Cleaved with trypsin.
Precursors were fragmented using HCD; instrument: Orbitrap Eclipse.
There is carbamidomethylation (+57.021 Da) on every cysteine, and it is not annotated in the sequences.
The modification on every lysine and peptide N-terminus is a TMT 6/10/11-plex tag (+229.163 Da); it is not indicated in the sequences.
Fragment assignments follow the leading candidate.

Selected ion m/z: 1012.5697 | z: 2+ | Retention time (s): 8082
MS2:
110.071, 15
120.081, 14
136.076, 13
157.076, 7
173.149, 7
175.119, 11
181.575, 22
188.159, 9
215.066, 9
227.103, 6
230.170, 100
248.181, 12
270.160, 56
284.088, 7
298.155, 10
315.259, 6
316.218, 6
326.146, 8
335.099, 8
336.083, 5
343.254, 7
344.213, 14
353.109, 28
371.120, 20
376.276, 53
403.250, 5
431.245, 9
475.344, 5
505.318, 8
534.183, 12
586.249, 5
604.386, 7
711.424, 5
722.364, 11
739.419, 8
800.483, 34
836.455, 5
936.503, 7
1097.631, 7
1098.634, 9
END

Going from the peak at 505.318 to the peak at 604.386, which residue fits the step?
That is a gap of 99.068, so it matches valine (V) (residue mass 99.068).

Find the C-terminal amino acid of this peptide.
K = lysine.

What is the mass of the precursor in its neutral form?
By the relation M = (m/z − 1.00728) × 2, M is 2023.125 Da.

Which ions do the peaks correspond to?
120.081 [imm. F], 230.170 [intact tag], 316.218 [a1], 344.213 [b1], 376.276 [y1], 403.250 [a2], 431.245 [b2], 505.318 [y2], 604.386 [y3], 722.364 [b5], 936.503 [b7]

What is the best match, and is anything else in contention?
NSFSGLTIEEIVEK
Match probability: 99%
Lower-ranked matches: none